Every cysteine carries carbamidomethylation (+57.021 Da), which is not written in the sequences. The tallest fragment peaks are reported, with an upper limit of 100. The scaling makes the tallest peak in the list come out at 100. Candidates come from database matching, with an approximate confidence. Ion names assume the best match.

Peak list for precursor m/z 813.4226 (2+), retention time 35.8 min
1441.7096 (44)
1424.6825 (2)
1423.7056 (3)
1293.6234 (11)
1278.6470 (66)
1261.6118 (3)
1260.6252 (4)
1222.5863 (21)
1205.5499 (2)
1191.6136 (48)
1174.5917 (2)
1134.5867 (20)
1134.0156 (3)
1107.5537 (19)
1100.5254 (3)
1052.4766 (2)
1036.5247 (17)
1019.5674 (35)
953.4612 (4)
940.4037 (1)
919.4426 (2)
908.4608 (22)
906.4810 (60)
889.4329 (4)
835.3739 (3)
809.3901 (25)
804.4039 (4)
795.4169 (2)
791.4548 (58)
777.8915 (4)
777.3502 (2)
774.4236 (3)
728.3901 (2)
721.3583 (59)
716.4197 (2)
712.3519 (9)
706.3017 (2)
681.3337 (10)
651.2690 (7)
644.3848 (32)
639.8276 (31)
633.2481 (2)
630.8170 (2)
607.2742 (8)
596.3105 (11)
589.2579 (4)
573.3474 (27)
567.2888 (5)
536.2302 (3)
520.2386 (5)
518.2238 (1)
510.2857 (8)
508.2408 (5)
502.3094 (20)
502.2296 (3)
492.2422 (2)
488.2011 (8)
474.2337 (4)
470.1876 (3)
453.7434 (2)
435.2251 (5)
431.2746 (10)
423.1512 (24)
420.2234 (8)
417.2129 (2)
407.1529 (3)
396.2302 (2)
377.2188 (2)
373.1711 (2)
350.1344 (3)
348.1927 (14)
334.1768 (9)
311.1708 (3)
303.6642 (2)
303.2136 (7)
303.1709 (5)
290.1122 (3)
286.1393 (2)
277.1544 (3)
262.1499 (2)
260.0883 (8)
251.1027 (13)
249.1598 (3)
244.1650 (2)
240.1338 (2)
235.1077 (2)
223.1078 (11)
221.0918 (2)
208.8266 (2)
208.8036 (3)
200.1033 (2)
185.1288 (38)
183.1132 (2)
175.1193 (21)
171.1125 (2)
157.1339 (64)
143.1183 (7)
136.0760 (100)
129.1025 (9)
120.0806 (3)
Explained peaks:
m/z 120.0806: Imm-F
m/z 136.0760: Imm-Y
m/z 157.1339: a2
m/z 175.1193: y1
m/z 185.1288: b2
m/z 200.1033: internal AQ
m/z 223.1078: internal YS-CO
m/z 249.1598: internal IY-CO
m/z 251.1027: internal YS
m/z 260.0883: internal SGD
m/z 277.1544: internal IY
m/z 286.1393: internal GDL
m/z 303.2136: y2
m/z 348.1927: b3
m/z 373.1711: internal SGDL
m/z 396.2302: y7²⁺
m/z 417.2129: b4-H2O
m/z 423.1512: internal YSGD
m/z 431.2746: y3
m/z 435.2251: b4
m/z 453.7434: y8²⁺
m/z 474.2337: b5-H2O
m/z 492.2422: b5
m/z 502.3094: y4
m/z 510.2857: y9²⁺
m/z 573.3474: y5
m/z 589.2579: b6-H2O
m/z 596.3105: y11²⁺
m/z 607.2742: b6
m/z 630.8170: y12-H2O²⁺
m/z 639.8276: y12²⁺
m/z 644.3848: y6
m/z 712.3519: y13-H2O²⁺
m/z 721.3583: y13²⁺
m/z 774.4236: y7-NH3
m/z 791.4548: y7
m/z 906.4810: y8
m/z 1019.5674: y9
m/z 1134.5867: y10
m/z 1174.5917: y11-NH3
m/z 1191.6136: y11
m/z 1260.6252: y12-H2O
m/z 1261.6118: y12-NH3
m/z 1278.6470: y12
m/z 1423.7056: y13-H2O
m/z 1424.6825: y13-NH3
m/z 1441.7096: y13
Call: AIYSGDLDFAAAQKR
P(correct): 0.99
Molecular formula: C72H112N20O23
Calculated mass: 1624.8209 Da
Matched intensity: 76%
Bonds covered: 13 of 14
Measured neutral mass: 1624.831 Da
Likely interfering peptide: LGYADAQVQNFGTSR, 2+, precursor 813.90. Ions: b2 171.1125, y2 262.1499, b3 334.1768, y4 420.2234, b5 520.2386, y5 567.2888, y6 681.3337, y7 809.3901, y8 908.4608, y9 1036.5247, y10 1107.5537, y11 1222.5863, y12 1293.6234

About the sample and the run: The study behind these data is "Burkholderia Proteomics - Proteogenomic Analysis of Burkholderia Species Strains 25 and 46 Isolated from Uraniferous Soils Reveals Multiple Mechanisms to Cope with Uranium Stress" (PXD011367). The sample analysed here came from Burkholderia sp. H5.7(2011). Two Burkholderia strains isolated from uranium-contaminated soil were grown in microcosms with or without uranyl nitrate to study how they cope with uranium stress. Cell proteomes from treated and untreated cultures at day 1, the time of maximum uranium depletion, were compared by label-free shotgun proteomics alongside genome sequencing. Sample conditions: strain: SRS-46; genome: SAMN08567954; material: cells; treatment: untreated (no uranium); dose: 0 µM uranium; time: 1 day; medium: 4 M medium with 0.04% yeast extract. Cleavage enzyme: trypsin. Measurements were performed with Q Exactive as the instrument.